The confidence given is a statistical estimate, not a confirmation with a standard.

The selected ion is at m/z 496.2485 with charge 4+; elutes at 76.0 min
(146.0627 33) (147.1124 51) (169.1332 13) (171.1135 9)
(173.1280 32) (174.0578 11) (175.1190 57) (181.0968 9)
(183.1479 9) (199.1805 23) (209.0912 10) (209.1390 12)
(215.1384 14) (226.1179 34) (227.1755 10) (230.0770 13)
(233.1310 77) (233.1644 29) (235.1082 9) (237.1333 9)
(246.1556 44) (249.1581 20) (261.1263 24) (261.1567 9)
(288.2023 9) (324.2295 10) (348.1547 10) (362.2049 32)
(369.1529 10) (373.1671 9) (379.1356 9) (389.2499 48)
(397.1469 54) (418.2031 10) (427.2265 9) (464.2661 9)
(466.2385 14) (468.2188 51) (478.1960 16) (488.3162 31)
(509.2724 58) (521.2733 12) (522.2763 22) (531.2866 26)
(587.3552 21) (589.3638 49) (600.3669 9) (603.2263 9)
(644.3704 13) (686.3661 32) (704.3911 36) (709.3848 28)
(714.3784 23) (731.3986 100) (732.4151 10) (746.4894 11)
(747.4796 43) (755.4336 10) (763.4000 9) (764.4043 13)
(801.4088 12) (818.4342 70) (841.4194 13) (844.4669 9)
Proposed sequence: KEDDDKELQTASIFGSAK
Reliability: very likely
Precursor mass error: +0.4 ppm | Intensity explained: 13% | Cleavages seen: 6 of 17 | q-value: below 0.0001 | Observed mass: 1980.965 Da | Order not shown by the fragments: K1-D3, K6-A11, S12-I13, G15-A17
Assignments:
(146.0627 33) [?] (147.1124 51) [y1] (169.1332 13) [?] (171.1135 9) [?]
(173.1280 32) [?] (174.0578 11) [?] (175.1190 57) [?] (181.0968 9) [?]
(183.1479 9) [?] (199.1805 23) [?] (209.0912 10) [?] (209.1390 12) [?]
(215.1384 14) [?] (226.1179 34) [?] (227.1755 10) [?] (230.0770 13) [?]
(233.1310 77) [?] (233.1644 29) [?] (235.1082 9) [?] (237.1333 9) [?]
(246.1556 44) [?] (249.1581 20) [?] (261.1263 24) [?] (261.1567 9) [?]
(288.2023 9) [?] (324.2295 10) [?] (348.1547 10) [?] (362.2049 32) [y4]
(369.1529 10) [?] (373.1671 9) [b3] (379.1356 9) [?] (389.2499 48) [?]
(397.1469 54) [?] (418.2031 10) [?] (427.2265 9) [?] (464.2661 9) [?]
(466.2385 14) [?] (468.2188 51) [?] (478.1960 16) [?] (488.3162 31) [?]
(509.2724 58) [y5] (521.2733 12) [?] (522.2763 22) [?] (531.2866 26) [?]
(587.3552 21) [?] (589.3638 49) [?] (600.3669 9) [?] (603.2263 9) [b5]
(644.3704 13) [?] (686.3661 32) [?] (704.3911 36) [?] (709.3848 28) [y7]
(714.3784 23) [?] (731.3986 100) [?] (732.4151 10) [?] (746.4894 11) [?]
(747.4796 43) [?] (755.4336 10) [?] (763.4000 9) [y8-NH3] (764.4043 13) [?]
(801.4088 12) [?] (818.4342 70) [?] (841.4194 13) [?] (844.4669 9) [?]

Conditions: The sample originates from Mus musculus. The protein sample was treated with trypsin for digestion. Instrument used: Q Exactive Plus.